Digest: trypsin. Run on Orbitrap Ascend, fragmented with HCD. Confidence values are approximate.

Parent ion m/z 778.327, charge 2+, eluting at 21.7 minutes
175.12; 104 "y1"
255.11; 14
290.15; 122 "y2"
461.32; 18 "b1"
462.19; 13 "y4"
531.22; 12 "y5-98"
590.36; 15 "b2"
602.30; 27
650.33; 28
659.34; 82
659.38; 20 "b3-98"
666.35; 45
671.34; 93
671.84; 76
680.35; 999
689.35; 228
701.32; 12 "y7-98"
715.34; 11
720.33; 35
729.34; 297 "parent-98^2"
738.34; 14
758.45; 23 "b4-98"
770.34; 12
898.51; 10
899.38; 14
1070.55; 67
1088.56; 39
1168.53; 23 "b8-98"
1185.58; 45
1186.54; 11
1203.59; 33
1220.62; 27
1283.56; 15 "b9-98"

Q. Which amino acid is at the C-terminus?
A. R (arginine).

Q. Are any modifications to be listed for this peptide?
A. Yes; a TMTpro tag on the N-terminus, phosphorylation on S3 and phosphorylation on S6.

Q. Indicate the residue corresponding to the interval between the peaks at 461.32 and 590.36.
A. Between the peaks lies a gap of 129.04, matching glutamate (E), for which the residue mass is 129.04.

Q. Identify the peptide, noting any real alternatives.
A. (+304.21)-RES(+79.97)VAS(+79.97)GDDR (high)

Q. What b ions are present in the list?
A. b1 and b2.

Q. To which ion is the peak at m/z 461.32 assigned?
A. The ion b1 accounts for m/z 461.32: the first residue (R), charge 1+.

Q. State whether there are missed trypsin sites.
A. 1, after R1.

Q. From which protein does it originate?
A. Microtubule-associated protein 1B (MAP1B, P46821), residues 990 to 999.